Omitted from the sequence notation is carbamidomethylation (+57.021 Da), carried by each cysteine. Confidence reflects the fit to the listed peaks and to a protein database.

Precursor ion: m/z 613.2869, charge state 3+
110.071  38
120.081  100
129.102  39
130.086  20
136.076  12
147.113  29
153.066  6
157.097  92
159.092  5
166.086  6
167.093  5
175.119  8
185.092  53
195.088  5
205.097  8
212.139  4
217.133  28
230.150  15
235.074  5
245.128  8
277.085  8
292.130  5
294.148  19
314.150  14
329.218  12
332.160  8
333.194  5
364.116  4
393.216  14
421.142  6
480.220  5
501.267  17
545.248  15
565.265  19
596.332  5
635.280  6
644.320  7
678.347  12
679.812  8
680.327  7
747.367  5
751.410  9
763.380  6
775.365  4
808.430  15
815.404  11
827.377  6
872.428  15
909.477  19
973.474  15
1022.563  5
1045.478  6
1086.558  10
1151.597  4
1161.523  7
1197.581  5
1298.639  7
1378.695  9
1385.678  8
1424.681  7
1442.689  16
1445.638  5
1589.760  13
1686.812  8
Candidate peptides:
1) SPFGSM[Oxidation]ELTGHLGDVM[Oxidation]K, 99%
PTMs: oxidation on M6 and oxidation on M16
Calculated monoisotopic mass: 1836.8386 Da
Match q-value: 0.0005
Measured neutral mass: 1836.839 Da
Residues the ladder does not order: S1-P2, G4-E7, G13-D14
Peak identities:
110.071  38 = immonium H
120.081  100 = immonium F
129.102  39 = y1-H2O
130.086  20 = y1-NH3
136.076  12 = ?
147.113  29 = y1
153.066  6 = ?
157.097  92 = a2
159.092  5 = ?
166.086  6 = ?
167.093  5 = internal GH-CO
175.119  8 = ?
185.092  53 = b2
195.088  5 = internal GH
205.097  8 = internal FG
212.139  4 = ?
217.133  28 = internal PF-CO
230.150  15 = y2-CH4SO
235.074  5 = internal SM[Oxidation]
245.128  8 = internal PF
277.085  8 = internal M[Oxidation]E
292.130  5 = internal FGS
294.148  19 = y2
314.150  14 = b3-H2O
329.218  12 = y3-CH4SO
332.160  8 = b3
333.194  5 = ?
364.116  4 = internal SM[Oxidation]E
393.216  14 = y3
421.142  6 = ?
480.220  5 = ?
501.267  17 = y5-CH4SO
545.248  15 = ?
565.265  19 = y5
596.332  5 = ?
635.280  6 = ?
644.320  7 = ?
678.347  12 = y6
679.812  8 = ?
680.327  7 = ?
747.367  5 = ?
751.410  9 = y7-CH4SO
763.380  6 = ?
775.365  4 = ?
808.430  15 = y8-CH4SO
815.404  11 = y7
827.377  6 = y15²⁺
872.428  15 = y8
909.477  19 = y9-CH4SO
973.474  15 = y9
1022.563  5 = y10-CH4SO
1045.478  6 = ?
1086.558  10 = y10
1151.597  4 = y11-CH4SO
1161.523  7 = ?
1197.581  5 = y11-H2O
1298.639  7 = y12-CH4SO
1378.695  9 = ?
1385.678  8 = y13-CH4SO
1424.681  7 = ?
1442.689  16 = y14-CH4SO
1445.638  5 = b14
1589.760  13 = y15-CH4SO
1686.812  8 = y16-CH4SO

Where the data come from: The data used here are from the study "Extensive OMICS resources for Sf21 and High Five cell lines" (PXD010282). Organisms in this study: Spodoptera frugiperda and Trichoplusia ni. Sample conditions: strain: Sf21; material: cells; extract: tryptic peptides, high pH reversed-phase prefractionated; method: MaxQuant Andromeda peak list, HCD FTMS. The protease here was trypsin. The software merged each recognised isotope cluster into one peak at charge 1.